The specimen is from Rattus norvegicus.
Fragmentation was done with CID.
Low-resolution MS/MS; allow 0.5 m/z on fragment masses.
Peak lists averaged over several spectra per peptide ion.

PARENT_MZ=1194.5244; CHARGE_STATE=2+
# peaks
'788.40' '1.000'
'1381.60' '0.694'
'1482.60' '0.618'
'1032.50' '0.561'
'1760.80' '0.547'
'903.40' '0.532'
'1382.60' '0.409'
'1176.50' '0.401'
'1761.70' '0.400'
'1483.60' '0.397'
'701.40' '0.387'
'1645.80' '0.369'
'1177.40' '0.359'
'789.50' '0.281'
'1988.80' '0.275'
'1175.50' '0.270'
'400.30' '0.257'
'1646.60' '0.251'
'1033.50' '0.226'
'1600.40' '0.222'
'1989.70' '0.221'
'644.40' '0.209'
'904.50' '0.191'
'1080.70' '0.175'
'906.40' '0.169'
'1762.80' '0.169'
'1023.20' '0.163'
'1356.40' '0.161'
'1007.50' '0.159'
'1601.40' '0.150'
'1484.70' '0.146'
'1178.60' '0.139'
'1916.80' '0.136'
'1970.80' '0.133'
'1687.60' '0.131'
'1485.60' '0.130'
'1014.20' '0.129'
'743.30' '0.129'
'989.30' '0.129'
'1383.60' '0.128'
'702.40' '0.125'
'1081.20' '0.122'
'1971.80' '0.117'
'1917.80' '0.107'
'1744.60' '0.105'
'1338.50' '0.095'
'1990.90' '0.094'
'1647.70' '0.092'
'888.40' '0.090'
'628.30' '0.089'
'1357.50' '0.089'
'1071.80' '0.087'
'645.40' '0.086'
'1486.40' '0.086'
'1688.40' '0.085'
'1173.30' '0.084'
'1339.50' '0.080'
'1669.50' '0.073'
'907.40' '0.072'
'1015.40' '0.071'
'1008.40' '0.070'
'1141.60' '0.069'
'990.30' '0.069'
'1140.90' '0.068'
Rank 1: VEDQGVDYTWYEDSGPFPQR [99%]
PTMs: none
Calculated mass: 2387.0342 Da
Cleavages seen: 13 of 19
Protein's organism: Rattus norvegicus
Assigned peaks: 400.30 is y3; 628.30 is b6; 644.40 is y5; 645.40 is y5 M+1; 701.40 is y6; 702.40 is y6 M+1; 743.30 is b7; 788.40 is y7; 789.50 is y7 M+1; 888.40 is b8-18; 903.40 is y8; 904.50 is y8 M+1; 906.40 is b8; 907.40 is b8 M+1; 989.30 is b9-18; 1007.50 is b9; 1008.40 is b9 M+1; 1014.20 is y17-18(2+); 1023.20 is y17(2+); 1032.50 is y9; 1033.50 is y9 M+1; 1080.70 is y18(2+); 1175.50 is b10-18; 1176.50 is b10-17; 1177.40 is b10-17 M+1; 1338.50 is b11-18; 1381.60 is y11; 1382.60 is y11 M+1; 1482.60 is y12; 1483.60 is y12 M+1; 1645.80 is y13; 1669.50 is b14-18; 1687.60 is b14; 1688.40 is b14 M+1; 1744.60 is b15; 1760.80 is y14; 1761.70 is y14 M+1; 1916.80 is y16; 1917.80 is y16 M+1; 1970.80 is b17-18; 1988.80 is b17; 1989.70 is b17 M+1